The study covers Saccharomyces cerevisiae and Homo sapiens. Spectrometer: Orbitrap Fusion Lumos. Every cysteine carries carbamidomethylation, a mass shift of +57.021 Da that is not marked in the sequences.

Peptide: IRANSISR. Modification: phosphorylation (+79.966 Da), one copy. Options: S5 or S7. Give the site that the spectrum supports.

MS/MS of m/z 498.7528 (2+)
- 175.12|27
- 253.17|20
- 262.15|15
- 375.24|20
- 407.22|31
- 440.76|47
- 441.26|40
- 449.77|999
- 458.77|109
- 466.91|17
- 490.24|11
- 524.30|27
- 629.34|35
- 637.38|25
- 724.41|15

The fragment evidence, y2 at 262.15 and y3 at 375.24, agrees with S5 but not with S7. The site turns out to be S5: IRANS[Phospho]ISR.

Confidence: 99%
Interpreted peaks:
175.12 y1
253.17 b2-NH3
262.15 y2
375.24 y3
449.77 precursor-H3PO4²⁺
490.24 precursor-NH3²⁺
524.30 b5-H3PO4
629.34 y6-H3PO4
637.38 b6-H3PO4
724.41 b7-H3PO4